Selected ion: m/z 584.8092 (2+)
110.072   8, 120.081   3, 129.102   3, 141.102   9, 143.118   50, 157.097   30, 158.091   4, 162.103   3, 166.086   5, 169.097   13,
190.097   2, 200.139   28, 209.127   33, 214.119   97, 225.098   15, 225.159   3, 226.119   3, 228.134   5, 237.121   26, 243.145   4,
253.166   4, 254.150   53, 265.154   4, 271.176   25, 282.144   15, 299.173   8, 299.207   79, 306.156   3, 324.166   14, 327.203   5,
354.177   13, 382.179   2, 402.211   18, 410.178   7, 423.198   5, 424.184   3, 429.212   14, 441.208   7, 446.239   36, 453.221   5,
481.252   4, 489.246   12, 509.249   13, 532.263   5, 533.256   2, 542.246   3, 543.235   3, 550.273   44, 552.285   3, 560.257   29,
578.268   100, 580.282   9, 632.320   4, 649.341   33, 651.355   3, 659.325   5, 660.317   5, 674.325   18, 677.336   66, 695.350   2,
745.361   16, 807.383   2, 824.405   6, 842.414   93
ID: VGGIPAGQSHVF - 99%
Formula: C53H81N15O15 | Error: +0.2 ppm | Cleavages seen: 9 of 11 | Neutral mass: 1167.604 Da | Residues whose order the peaks leave open: V1-G2, G7-Q8
What each peak is: 166.086 = y_1, 265.154 = y_2, 402.211 = y_3, 489.246 = y_4, 674.325 = y_6, 745.361 = y_7, 842.414 = y_8, 157.097 = b_2, 214.119 = b_3, 327.203 = b_4, 824.405 = y_8-H2O, 129.102 = a_2, 299.207 = a_4, 226.119 = internal PAG, 228.134 = internal GGI, 306.156 = internal SHV-H2O, 324.166 = internal SHV, 354.177 = internal PAGQ, 410.178 = internal GQSH, 441.208 = internal PAGQS, 578.268 = internal PAGQSH, 110.072 = H immonium, 120.081 = F immonium

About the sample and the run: The sample derives from Acanthamoeba castellanii str. Neff. The digest was prepared with chymotrypsin.